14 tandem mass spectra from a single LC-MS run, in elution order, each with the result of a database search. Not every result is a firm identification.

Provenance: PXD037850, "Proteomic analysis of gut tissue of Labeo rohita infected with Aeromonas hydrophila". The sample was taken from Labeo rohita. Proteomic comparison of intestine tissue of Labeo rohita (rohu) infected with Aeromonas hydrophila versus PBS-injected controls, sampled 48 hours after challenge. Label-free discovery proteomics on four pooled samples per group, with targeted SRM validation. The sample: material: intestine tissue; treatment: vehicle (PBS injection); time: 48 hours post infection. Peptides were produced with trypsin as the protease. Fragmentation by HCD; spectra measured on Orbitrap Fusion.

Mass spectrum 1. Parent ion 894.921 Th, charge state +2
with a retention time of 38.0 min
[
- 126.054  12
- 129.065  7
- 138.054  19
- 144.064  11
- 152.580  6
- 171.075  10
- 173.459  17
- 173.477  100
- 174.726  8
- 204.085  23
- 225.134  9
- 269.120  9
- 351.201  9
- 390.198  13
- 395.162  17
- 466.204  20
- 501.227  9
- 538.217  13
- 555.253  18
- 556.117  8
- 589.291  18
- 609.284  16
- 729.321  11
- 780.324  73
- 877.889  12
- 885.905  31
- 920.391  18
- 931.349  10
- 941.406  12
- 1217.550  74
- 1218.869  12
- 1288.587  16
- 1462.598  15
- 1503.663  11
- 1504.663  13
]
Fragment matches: [(390.198, "y4"), (589.291, "y7"), (920.391, "y10"), (1217.550, "y13"), (609.284, "y13^2"), (1288.587, "y14"), (1503.663, "y17"), (269.120, "b2-17"), (555.253, "b6-17"), (885.905, "precursor-18^2"), (1504.663, "y17 isotope")]
Putative peptide: Q(deam)RGSAAPSISEDGAADAGK [70%]

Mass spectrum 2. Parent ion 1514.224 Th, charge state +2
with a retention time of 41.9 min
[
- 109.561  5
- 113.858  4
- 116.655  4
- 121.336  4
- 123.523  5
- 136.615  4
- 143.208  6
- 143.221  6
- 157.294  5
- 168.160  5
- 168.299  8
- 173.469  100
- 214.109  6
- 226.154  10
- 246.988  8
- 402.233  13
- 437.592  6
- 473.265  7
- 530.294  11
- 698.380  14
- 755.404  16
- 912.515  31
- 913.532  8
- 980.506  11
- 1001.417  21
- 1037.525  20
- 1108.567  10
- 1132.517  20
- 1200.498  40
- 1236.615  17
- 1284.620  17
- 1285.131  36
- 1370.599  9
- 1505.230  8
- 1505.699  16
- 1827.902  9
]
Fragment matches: [(402.233, "y4"), (473.265, "y5"), (530.294, "y6"), (698.380, "y8"), (755.404, "y9"), (980.506, "y11"), (1037.525, "y12"), (1108.567, "y13"), (1236.615, "y15"), (1827.902, "y22"), (1284.620, "y31^2"), (1001.417, "b11"), (1200.498, "b14"), (1370.599, "b16"), (226.154, "y2-18"), (1505.230, "precursor-18^2"), (1505.699, "precursor-17^2"), (1285.131, "y31^2 isotope")]
Putative peptide: GETGDSGPKGDAGAP(ox)GPAGPVGAAGPQGPAGATGPK [30%]

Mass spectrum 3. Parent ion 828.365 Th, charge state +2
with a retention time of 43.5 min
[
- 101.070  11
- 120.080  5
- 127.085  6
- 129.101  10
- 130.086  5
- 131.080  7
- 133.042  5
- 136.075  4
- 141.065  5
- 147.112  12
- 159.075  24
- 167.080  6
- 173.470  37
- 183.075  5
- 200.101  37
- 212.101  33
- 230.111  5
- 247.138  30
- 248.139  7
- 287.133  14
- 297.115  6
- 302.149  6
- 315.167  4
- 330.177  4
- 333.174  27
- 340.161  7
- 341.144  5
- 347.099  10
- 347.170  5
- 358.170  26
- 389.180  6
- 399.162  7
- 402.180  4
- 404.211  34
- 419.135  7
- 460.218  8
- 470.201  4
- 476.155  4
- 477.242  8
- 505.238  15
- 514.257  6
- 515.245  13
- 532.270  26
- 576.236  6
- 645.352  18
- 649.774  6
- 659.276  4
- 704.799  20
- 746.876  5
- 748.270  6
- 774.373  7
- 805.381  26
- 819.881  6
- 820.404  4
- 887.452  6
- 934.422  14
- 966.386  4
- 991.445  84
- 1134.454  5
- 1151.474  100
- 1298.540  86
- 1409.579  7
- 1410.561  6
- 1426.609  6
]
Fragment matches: [(147.112, "y1"), (333.174, "y3"), (404.211, "y4"), (532.270, "y5"), (645.352, "y6"), (805.381, "y7"), (934.422, "y8"), (991.445, "y9"), (1151.474, "y10"), (576.236, "y10^2"), (1298.540, "y11"), (649.774, "y11^2"), (1426.609, "y12"), (159.075, "b2"), (230.111, "b3"), (358.170, "b4"), (505.238, "b5"), (129.101, "y1-18"), (130.086, "y1-17"), (315.167, "y3-18"), (514.257, "y5-18"), (515.245, "y5-17"), (1134.454, "y10-17"), (1409.579, "y12-17"), (704.799, "y12-18^2"), (141.065, "b2-18"), (212.101, "b3-18"), (340.161, "b4-18"), (341.144, "b4-17"), (131.080, "a2"), (330.177, "a4"), (477.242, "a5"), (200.101, "internal AQ"), (287.133, "internal SAQ"), (347.099, "internal C(cam)GE"), (347.170, "internal AQF"), (402.180, "internal C(cam)IQ"), (101.070, "immonium Q"), (120.080, "immonium F"), (133.042, "immonium C(cam)")]
Putative peptide: ASAQFC(cam)GEC(cam)IQAGEK [75%]

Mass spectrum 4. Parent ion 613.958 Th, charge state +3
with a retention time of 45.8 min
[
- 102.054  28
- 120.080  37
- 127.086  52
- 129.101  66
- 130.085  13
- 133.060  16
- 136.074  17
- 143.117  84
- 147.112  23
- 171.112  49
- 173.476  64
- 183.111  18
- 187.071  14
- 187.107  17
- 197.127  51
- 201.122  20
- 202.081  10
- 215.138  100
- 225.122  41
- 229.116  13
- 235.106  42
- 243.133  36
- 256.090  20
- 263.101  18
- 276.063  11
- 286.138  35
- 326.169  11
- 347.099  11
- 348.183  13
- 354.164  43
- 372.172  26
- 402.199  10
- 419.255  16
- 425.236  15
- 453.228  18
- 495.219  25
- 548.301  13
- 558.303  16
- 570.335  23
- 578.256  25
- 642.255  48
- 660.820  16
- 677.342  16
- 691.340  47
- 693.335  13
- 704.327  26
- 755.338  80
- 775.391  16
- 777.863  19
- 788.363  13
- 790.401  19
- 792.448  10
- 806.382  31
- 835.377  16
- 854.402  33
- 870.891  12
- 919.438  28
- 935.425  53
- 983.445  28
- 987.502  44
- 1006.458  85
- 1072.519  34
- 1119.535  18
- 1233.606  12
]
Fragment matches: [(147.112, "y1"), (419.255, "y3"), (548.301, "y4"), (677.342, "y5"), (806.382, "y6"), (935.425, "y7"), (1006.458, "y8"), (1119.535, "y9"), (660.820, "y11^2"), (704.327, "y12^2"), (777.863, "y13^2"), (835.377, "y14^2"), (870.891, "y15^2"), (171.112, "b2"), (286.138, "b3"), (129.101, "y1-18"), (130.085, "y1-17"), (788.363, "y6-18"), (495.219, "y8-17^2"), (143.117, "a2"), (402.199, "internal EK(cam)S"), (102.054, "immonium E"), (120.080, "immonium F")]
Putative peptide: VADFSSNLAEEEEK(cam)SK [60%] / VADFSSNLAEEEE(cam)KSK [10%]

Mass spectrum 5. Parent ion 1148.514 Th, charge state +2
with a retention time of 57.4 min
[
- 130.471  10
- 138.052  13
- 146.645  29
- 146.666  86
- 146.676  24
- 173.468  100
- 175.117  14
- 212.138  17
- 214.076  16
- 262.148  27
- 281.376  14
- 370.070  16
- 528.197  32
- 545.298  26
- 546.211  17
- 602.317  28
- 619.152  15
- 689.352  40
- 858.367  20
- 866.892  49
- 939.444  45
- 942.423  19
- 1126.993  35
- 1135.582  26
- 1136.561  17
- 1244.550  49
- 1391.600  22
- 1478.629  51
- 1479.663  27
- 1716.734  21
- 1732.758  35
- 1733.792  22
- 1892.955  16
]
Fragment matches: [(175.117, "y1"), (262.148, "y2"), (545.298, "y5"), (602.317, "y6"), (689.352, "y7"), (939.444, "y9"), (1244.550, "y12"), (1391.600, "y13"), (1478.629, "y14"), (546.211, "b7-18")]
Putative peptide: SSSSGSAPRSFSSMSYSGPSVSR picked at isotope +1 [90%]
Monoisotopic mass: 2294.0233 Da | Share of listed intensity explained: 33% | Cleavages seen: 9 of 22 | Residues whose order the peaks leave open: S1-R9, S12-M14, S15-Y16, P19-V21

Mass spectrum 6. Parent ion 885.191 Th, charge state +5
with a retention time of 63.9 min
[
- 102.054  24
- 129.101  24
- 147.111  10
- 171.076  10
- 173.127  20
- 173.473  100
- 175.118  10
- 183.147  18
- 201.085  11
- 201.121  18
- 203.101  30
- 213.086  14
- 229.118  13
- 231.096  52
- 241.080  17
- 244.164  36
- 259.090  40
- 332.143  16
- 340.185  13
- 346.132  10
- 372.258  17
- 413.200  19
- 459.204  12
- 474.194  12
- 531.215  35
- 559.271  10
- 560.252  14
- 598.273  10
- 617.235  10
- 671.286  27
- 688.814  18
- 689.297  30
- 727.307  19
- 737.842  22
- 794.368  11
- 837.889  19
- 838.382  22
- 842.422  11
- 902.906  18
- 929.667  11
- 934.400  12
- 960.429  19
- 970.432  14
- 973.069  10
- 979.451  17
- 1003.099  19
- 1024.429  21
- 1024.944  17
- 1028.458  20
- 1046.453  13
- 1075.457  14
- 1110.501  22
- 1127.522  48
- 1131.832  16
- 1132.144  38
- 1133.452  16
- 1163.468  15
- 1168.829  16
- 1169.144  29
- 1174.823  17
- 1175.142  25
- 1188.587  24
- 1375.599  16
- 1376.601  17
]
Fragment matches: [(147.111, "y1"), (244.164, "y2"), (372.258, "y3"), (559.271, "y9^2"), (1375.599, "y11"), (459.204, "y11^3"), (737.842, "y12^2"), (837.889, "y14^2"), (1024.429, "y17^2"), (1110.501, "y19^2"), (1131.832, "y29^3"), (1174.823, "y30^3"), (231.096, "b2"), (332.143, "b3"), (560.252, "b5"), (689.297, "b6"), (1028.458, "b9"), (129.101, "y1-18"), (842.422, "y7-17"), (213.086, "b2-18"), (413.200, "b4-18"), (671.286, "b6-18"), (203.101, "a2"), (340.185, "internal EPI"), (727.307, "internal PIEEEE"), (102.054, "immonium E"), (1376.601, "y11 isotope")]
Putative peptide: TETVEEPIEEEEAEAEKEEATEDEAEVEEEEEDKDKPK picked at isotope +1 [90%]
Monoisotopic mass: 4419.8984 Da | Share of listed intensity explained: 42% | Cleavages seen: 15 of 37 | Residues whose order the peaks leave open: T1-E2, V4-E5, P7-I8, E10-E19, A20-T21, E22-E24, A25-E26, E30-D35

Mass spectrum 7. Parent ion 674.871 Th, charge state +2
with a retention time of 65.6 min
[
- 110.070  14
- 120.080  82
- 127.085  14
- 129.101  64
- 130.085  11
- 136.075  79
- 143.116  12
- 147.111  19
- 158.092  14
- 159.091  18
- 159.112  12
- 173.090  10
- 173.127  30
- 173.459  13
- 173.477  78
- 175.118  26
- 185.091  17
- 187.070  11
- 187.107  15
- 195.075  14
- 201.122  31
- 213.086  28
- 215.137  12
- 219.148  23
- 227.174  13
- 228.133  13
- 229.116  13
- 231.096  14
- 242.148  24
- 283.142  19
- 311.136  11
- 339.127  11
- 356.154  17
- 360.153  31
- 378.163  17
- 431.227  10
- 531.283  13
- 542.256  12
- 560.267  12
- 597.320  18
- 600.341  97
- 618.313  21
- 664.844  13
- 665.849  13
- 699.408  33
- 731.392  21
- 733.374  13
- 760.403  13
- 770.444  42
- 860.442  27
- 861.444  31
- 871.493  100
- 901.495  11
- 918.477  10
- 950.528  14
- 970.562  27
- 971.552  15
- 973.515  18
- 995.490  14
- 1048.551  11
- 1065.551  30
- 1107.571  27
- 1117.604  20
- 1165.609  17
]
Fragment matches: [(175.118, "y1"), (600.341, "y5"), (699.408, "y6"), (770.444, "y7"), (871.493, "y8"), (970.562, "y9"), (231.096, "b2"), (378.163, "b3"), (158.092, "y1-17"), (213.086, "b2-18"), (360.153, "b3-18"), (560.267, "b5-18"), (665.849, "precursor-17^2"), (120.080, "immonium F")]
Putative peptide: ETFVTAVPSLQR picked at isotope +1 [99%]
Monoisotopic mass: 1346.7194 Da | Share of listed intensity explained: 35% | Cleavages seen: 7 of 11 | Residues whose order the peaks leave open: E1-T2, P8-Q11

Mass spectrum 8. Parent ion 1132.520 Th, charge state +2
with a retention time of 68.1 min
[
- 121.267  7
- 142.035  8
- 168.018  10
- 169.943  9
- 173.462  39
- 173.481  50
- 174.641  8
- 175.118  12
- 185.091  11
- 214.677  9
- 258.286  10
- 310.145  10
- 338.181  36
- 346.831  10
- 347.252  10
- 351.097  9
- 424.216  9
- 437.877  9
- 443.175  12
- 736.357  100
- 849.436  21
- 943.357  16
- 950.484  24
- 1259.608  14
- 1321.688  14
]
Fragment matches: [(175.118, "y1"), (338.181, "y2"), (736.357, "y6"), (849.436, "y7"), (950.484, "y8"), (185.091, "b2"), (443.175, "b4"), (943.357, "b8")]
Putative peptide: SPEEEENQQEITLPSVDYR picked at isotope +1 [85%]
Monoisotopic mass: 2262.0288 Da | Share of listed intensity explained: 50% | Cleavages seen: 8 of 18 | Residues whose order the peaks leave open: S1-P2, E5-Q8, Q9-I11, P14-D17

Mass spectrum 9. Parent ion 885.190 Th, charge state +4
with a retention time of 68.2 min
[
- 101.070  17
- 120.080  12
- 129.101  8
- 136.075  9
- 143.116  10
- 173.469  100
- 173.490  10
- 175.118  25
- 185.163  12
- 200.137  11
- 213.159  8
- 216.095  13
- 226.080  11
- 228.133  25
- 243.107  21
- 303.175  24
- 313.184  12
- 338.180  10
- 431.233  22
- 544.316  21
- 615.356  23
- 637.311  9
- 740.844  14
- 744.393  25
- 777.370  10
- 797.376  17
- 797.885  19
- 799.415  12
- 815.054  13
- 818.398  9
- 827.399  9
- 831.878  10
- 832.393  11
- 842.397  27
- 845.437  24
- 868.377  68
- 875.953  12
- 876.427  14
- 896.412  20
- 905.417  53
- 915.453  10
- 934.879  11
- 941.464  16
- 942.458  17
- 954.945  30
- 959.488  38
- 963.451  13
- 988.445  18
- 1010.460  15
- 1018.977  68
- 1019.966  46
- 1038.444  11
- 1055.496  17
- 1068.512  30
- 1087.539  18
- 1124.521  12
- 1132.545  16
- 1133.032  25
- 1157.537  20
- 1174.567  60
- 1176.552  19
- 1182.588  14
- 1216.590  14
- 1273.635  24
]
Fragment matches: [(175.118, "y1"), (303.175, "y3"), (431.233, "y4"), (544.316, "y5"), (615.356, "y6"), (744.393, "y7"), (845.437, "y8"), (959.488, "y9"), (1087.539, "y10"), (1174.567, "y11"), (1273.635, "y12"), (243.107, "b2"), (740.844, "b12^2"), (797.376, "b13^2"), (905.417, "b15^2"), (954.945, "b16^2"), (1018.977, "b17^2"), (1068.512, "b18^2"), (1132.545, "b19^2"), (941.464, "y9-18"), (942.458, "y9-17"), (1157.537, "y11-17"), (226.080, "b2-17"), (831.878, "b14-18^2"), (832.393, "b14-17^2"), (896.412, "b15-18^2"), (1010.460, "b17-17^2"), (1216.590, "b21-18^2"), (200.137, "internal KA"), (216.095, "internal SQ"), (228.133, "internal VQ"), (313.184, "internal ALQ"), (101.070, "immonium Q"), (797.885, "b13^2 isotope")]
Putative peptide: NQEELKAWHESQISEVQVQVSQNTEALQGAR picked at isotope +1 [98%]
Monoisotopic mass: 3535.7292 Da | Share of listed intensity explained: 58% | Cleavages seen: 18 of 30 | Residues whose order the peaks leave open: N1-Q2, E3-Q12, S14-E15, G29-A30

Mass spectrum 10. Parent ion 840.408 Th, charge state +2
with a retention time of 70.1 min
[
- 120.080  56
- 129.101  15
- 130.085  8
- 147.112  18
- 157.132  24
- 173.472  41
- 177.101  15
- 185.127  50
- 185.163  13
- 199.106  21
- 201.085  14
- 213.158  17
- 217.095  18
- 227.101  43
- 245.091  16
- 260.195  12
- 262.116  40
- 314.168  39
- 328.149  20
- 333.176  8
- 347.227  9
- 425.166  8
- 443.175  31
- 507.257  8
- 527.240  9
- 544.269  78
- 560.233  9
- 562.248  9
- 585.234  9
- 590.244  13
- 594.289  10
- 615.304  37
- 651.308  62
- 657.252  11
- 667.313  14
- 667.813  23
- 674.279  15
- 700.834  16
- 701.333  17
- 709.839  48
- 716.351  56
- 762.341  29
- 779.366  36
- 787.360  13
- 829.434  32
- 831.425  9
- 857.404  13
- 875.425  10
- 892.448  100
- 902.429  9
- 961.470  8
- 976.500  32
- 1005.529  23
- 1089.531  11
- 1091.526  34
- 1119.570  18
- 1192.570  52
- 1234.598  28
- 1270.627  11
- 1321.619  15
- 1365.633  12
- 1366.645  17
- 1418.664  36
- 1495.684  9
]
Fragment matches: [(147.112, "y1"), (260.195, "y2"), (347.227, "y3"), (507.257, "y4"), (594.289, "y5"), (651.308, "y6"), (779.366, "y7"), (892.448, "y8"), (1005.529, "y9"), (1119.570, "y10"), (1234.598, "y11"), (1365.633, "y12"), (185.127, "b2"), (314.168, "b3"), (560.233, "b5"), (674.279, "b6"), (787.360, "b7"), (129.101, "y1-18"), (130.085, "y1-17"), (762.341, "y7-17"), (875.425, "y8-17"), (657.252, "b6-17"), (157.132, "a2"), (1366.645, "y12 isotope")]
Putative peptide: IAEMDNILQGSC(cam)SLK picked at isotope +1 [90%]
Monoisotopic mass: 1677.8066 Da | Share of listed intensity explained: 37% | Cleavages seen: 13 of 14 | Residues whose order the peaks leave open: I1-A2

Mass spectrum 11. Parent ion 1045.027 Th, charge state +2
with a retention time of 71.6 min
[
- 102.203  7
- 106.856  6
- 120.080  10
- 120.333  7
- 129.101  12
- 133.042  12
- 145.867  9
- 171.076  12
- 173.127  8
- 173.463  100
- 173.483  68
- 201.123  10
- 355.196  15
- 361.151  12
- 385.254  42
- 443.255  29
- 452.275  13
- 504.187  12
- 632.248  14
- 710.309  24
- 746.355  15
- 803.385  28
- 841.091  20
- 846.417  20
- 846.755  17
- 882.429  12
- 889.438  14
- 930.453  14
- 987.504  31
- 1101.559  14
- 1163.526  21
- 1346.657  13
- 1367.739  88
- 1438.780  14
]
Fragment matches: [(443.255, "y4"), (746.355, "y7"), (803.385, "y8"), (987.504, "y10"), (1367.739, "y14"), (1438.780, "y15"), (201.123, "b2"), (361.151, "b3"), (129.101, "y1-18"), (632.248, "b6-18"), (173.127, "a2"), (133.042, "immonium C(cam)")]
Putative peptide: TVC(cam)SMAAPGLIAIGSSEPAQK picked at isotope +1 [90%]
Monoisotopic mass: 2087.0391 Da | Share of listed intensity explained: 37% | Cleavages seen: 8 of 20 | Residues whose order the peaks leave open: T1-V2, S4-A6, P8-I11, A12-I13, S15-E17, P18-K21

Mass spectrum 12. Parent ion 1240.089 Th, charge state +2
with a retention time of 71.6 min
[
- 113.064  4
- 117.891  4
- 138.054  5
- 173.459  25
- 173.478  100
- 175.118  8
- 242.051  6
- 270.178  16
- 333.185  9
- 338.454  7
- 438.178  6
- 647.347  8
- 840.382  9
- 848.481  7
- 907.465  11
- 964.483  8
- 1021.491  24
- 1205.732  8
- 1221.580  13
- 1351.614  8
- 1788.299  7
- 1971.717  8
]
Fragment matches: [(175.118, "y1"), (333.185, "y3"), (647.347, "y7"), (907.465, "y9"), (964.483, "y10"), (1021.491, "y11"), (1221.580, "y13"), (270.178, "b3")]
Putative peptide: VGIITEQEEEEAEGGPYGSGLTGR picked at isotope +1 [90%]
Monoisotopic mass: 2477.1558 Da | Share of listed intensity explained: 32% | Cleavages seen: 8 of 23 | Residues whose order the peaks leave open: V1-I3, I4-E11, A12-E13, P16-Y17, G18-L21, T22-G23

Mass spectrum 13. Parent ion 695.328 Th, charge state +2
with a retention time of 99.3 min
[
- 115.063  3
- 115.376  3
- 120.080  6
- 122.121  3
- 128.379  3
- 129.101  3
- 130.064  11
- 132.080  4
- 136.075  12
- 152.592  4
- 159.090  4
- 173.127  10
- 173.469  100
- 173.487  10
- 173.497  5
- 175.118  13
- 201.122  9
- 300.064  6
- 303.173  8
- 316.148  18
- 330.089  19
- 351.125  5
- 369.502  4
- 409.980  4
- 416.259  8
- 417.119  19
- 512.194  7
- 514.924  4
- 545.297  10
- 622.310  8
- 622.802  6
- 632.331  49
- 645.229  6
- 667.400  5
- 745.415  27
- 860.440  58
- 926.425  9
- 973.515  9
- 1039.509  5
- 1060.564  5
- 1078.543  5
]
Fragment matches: [(175.118, "y1"), (303.173, "y2"), (416.259, "y3"), (545.297, "y4"), (632.331, "y5"), (745.415, "y6"), (860.440, "y7"), (973.515, "y8"), (1060.564, "y9"), (330.089, "b2"), (417.119, "b3"), (645.229, "b5"), (512.194, "b4-18"), (173.127, "internal SL-28"), (201.122, "internal SL"), (316.148, "internal SLD"), (159.090, "immonium W")]
Putative peptide: C(pyrocam)WSLDISELQR [75%]

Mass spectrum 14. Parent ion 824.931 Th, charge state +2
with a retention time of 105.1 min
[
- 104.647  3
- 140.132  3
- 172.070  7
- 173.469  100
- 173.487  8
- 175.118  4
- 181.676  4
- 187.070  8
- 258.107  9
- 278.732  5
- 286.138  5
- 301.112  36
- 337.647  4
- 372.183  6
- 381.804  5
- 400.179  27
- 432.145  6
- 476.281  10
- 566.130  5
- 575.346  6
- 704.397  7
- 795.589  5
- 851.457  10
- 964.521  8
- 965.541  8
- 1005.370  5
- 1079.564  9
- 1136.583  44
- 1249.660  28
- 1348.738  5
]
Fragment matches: [(175.118, "y1"), (476.281, "y4"), (575.346, "y5"), (704.397, "y6"), (851.457, "y7"), (1079.564, "y9"), (1136.583, "y10"), (1249.660, "y11"), (1348.738, "y12"), (172.070, "b2"), (301.112, "b3"), (400.179, "b4"), (372.183, "a4"), (187.070, "internal GE"), (286.138, "internal GEV")]
Putative peptide: (carb)-AGEVLGDLFEVSTIR [85%]
Monoisotopic mass: 1647.8468 Da | Share of listed intensity explained: 55% | Cleavages seen: 10 of 14 | Residues whose order the peaks leave open: A1-G2, D7-L8, S12-I14